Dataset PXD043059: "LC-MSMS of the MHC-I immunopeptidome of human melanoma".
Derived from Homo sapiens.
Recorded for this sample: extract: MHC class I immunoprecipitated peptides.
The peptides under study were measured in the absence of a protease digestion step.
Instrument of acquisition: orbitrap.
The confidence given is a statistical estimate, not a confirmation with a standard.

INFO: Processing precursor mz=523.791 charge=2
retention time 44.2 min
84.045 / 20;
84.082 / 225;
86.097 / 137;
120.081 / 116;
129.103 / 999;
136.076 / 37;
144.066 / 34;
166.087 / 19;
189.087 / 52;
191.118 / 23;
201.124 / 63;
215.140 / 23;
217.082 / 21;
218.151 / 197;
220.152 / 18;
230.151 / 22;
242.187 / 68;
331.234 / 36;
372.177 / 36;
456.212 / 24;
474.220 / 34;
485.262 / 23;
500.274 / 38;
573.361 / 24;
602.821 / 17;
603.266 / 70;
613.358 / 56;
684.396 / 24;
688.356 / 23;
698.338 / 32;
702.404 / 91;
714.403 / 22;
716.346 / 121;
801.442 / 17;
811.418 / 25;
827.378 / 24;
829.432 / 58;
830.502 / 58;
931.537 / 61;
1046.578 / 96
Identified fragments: y2 +KA (218.15), y3 +L (331.23), y5 +EI (573.36), y6 +E (702.40), y7 +K (830.50), b2 +DT (217.08), b4 +KE (474.22), b5 +E (603.27), b6 +I (716.35), b7 +L (829.43), y2-NH3 (201.12), y6-H2O (684.40), b4-H2O (456.21), b6-H2O (698.34), b7-H2O (811.42), a2 (189.09), a6 (688.36), a7 (801.44), precursor (1046.58), int EEI (372.18), int EEIL (485.26), int KEEI (500.27), imm. E-H2O (84.05), imm. K-NH3 (84.08), imm. L/I (86.10)
Call: DTKEEILKA
Probability correct: 99%
Close rivals: none close
Modifications: none
Monoisotopic mass: 1045.5655 Da
Share of listed intensity explained: 50%
Bond coverage: 6 of 8
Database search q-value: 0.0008
Observed mass: 1045.567 Da